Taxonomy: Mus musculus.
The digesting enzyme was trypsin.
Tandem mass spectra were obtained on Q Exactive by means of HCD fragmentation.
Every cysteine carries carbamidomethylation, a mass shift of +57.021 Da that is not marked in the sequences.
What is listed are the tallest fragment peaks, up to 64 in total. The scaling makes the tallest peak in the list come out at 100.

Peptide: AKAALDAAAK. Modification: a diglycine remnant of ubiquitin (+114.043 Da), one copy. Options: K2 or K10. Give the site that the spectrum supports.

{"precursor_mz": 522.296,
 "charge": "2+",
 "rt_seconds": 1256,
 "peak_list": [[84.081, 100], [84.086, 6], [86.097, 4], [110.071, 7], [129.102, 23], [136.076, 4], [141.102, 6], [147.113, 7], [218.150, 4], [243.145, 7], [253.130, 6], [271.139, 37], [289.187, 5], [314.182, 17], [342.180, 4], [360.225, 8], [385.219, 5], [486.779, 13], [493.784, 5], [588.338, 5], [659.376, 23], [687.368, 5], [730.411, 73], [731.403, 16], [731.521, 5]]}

K2 bears the modification, and the peptide is AK(gg)AALDAAAK. Putting the modification on K2 matches b2 at 314.182, y7 at 659.376 and y8 at 730.411; putting it on K10 does not.

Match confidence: 99%
Assignments: 84.081 (imm(K-NH3)); 730.411 (y8); 659.376 (y7); 129.102 (y1-H2O); 314.182 (b2); 486.779 (y9++); 360.225 (y4); 147.113 (y1); 289.187 (y3); 385.219 (b3); 588.338 (y6); 218.150 (y2); 86.097 (imm(L/I))